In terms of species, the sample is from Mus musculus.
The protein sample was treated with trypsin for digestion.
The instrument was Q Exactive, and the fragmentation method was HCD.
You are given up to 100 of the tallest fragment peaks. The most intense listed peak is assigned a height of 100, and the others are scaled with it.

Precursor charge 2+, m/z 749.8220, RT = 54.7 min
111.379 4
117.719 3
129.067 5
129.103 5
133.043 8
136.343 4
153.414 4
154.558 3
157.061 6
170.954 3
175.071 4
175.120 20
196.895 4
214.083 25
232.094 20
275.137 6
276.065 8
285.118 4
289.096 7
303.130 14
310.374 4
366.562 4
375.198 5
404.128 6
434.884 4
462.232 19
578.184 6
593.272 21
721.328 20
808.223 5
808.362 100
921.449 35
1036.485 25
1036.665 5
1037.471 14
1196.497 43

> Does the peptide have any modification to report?
Yes, the following: carbamidomethylation on C5.

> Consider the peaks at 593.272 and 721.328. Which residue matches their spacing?
The gap comes to 128.056. The residue that fits is glutamine (Q), residue mass 128.059.

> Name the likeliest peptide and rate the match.
SSGAC[+57.0215]DISQMSAER (very high, 99%)

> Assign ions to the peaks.
175.120 -> y1, 375.198 -> y3, 462.232 -> y4, 593.272 -> y5, 721.328 -> y6, 808.362 -> y7, 921.449 -> y8, 1036.485 -> y9, 1196.497 -> y10, 175.071 -> b2, 232.094 -> b3, 303.130 -> b4, 578.184 -> b6, 157.061 -> b2-H2O, 214.083 -> b3-H2O, 285.118 -> b4-H2O, 275.137 -> a4, 129.067 -> int(GA), 276.065 -> int(C[+57.0215]D), 289.096 -> int(GAC[+57.0215]), 133.043 -> imm C(cam)